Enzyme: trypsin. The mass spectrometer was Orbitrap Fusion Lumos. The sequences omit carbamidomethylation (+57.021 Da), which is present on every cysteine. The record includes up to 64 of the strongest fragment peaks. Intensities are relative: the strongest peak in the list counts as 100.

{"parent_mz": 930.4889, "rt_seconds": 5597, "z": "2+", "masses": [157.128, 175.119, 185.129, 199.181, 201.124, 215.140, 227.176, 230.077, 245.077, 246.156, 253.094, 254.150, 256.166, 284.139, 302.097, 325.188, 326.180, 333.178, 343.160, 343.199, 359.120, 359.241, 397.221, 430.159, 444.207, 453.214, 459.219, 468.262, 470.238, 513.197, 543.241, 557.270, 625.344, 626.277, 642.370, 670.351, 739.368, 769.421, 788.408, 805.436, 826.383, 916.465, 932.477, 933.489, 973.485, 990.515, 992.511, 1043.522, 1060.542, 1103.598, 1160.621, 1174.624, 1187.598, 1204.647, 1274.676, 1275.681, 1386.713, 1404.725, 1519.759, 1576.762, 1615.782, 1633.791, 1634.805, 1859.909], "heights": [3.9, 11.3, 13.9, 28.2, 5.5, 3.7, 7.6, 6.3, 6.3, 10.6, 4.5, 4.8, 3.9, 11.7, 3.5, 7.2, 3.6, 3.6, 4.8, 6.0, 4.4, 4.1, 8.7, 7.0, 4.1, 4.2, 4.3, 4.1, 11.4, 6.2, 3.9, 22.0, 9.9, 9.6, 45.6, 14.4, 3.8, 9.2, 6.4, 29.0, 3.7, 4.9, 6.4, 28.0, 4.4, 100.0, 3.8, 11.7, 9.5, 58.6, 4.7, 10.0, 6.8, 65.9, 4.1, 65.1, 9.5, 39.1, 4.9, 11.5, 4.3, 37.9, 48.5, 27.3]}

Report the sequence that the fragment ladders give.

The neutral mass of the precursor (m/z 930.4889, 2+) is 1858.963 Da.

Beginning at water plus a proton (19.018), read the y ions from the C-terminus:
y1 175.119: +156.101 = R
y2 246.156: +71.037 = A
y3 359.241: +113.085 = L/I
y5 642.370: +283.129 = possibly P + W (order not shown)
y6 805.436: +163.066 = Y
y7 933.489: +128.053 = Q
y8 990.515: +57.026 = G
y9 1103.598: +113.083 = L/I
y10 1204.647: +101.049 = T
y11 1275.681: +71.034 = A
y12 1404.725: +129.044 = E
y13 1519.759: +115.034 = D
y14 1576.762: +57.003 = G
y15 1633.791: +57.029 = G
The gap from the last y ion to the whole peptide (MH+) is 226.18, which corresponds to a mass that would fit L/I + L/I

These singly charged ions give only part of the sequence: (226.18 Da)GGDEATLGQY(283.129 Da)LAR. I and L are not distinguished.

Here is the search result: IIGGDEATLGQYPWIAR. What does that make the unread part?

226.18: II, 226.168 by calculation
283.129: PW, 283.132 by calculation
Peptide mass: 1858.958 Da (calculated).

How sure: 0.99
Peak annotations:
y1+	175.119
a2+	199.181
internal-TL	215.140
b2+	227.176
internal-GGD	230.077
internal-DE	245.077
y2+	246.156
internal-PW	284.139
internal-GDE	302.097
internal-IGGD	343.160
internal-GGDE	359.120
y3+	359.241
internal-PWI	397.221
internal-PWIA	468.262
y5-NH3+	625.344
y5+	642.370
b8-H2O+	739.368
y6-NH3+	788.408
y6+	805.436
y7-NH3+	916.465
y7+	933.489
y8-NH3+	973.485
y8+	990.515
y9+	1103.598
y10+	1204.647
y11+	1275.681
y12-H2O+	1386.713
y12+	1404.725
y13+	1519.759
y14+	1576.762
y15-H2O+	1615.782
y15+	1633.791
y15+ isotope	1634.805
Apparently also in the isolation window: IAASLETIQYVLSHDAK (2+), giving b2+ 185.129, b3+ 256.166, y3+ 333.178, b4+ 343.199, y4+ 470.238, y5+ 557.270, y6+ 670.351, y7+ 769.421, y8+ 932.477, y9+ 1060.542, y11+ 1274.676